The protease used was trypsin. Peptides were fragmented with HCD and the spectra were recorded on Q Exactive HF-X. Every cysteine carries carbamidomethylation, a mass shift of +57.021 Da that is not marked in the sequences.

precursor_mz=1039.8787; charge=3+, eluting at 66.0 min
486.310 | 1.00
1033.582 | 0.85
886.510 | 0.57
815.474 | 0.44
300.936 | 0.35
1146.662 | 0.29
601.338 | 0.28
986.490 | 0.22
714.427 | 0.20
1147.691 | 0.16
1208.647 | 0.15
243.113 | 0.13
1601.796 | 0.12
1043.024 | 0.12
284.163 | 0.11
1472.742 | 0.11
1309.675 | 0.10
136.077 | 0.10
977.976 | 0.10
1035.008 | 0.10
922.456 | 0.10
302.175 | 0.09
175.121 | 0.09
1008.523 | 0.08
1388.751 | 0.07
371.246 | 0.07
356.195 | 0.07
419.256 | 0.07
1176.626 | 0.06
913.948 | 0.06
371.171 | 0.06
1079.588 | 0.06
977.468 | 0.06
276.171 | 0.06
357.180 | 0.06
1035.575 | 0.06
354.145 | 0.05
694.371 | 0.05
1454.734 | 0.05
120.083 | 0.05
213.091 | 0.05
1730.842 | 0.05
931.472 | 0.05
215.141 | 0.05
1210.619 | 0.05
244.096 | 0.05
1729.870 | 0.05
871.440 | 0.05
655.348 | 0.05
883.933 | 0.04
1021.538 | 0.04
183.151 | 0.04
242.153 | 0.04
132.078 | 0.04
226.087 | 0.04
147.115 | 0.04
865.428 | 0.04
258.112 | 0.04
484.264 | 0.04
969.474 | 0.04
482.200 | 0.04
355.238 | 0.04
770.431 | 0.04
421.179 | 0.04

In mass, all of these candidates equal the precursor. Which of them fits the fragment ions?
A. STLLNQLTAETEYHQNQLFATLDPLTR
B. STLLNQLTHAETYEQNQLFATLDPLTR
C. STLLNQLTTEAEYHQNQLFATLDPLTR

B
b and y ions matched: 18 for A, 22 for B and 18 for C.

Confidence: 0.99
Interpreted peaks: imm(F) 120.083, imm(Y) 136.077, y(1) 175.121, internal DP 213.091, internal TL 215.141, internal QL 242.153, internal NQ 243.113, internal EQ 258.112, y(2) 276.171, b(3)-H2O 284.163, b(3) 302.175, internal LNQ 356.195, internal QNQ 371.171, y(3)-H2O 371.246, internal YEQ 421.179, y(4) 486.310, y(5) 601.338, b(12)²⁺ 655.348, y(6) 714.427, y(7) 815.474, b(15)²⁺ 865.428, y(8) 886.510, b(16)-NH3²⁺ 913.948, b(16)²⁺ 922.456, b(17)-H2O²⁺ 977.468, b(17)-NH3²⁺ 977.976, b(17)²⁺ 986.490, y(9) 1033.582, b(18)²⁺ 1043.024, b(10) 1079.588, y(10) 1146.662, b(11) 1208.647, b(12) 1309.675, y(12) 1388.751, b(13)-H2O 1454.734, b(13) 1472.742, b(14) 1601.796, b(15) 1729.870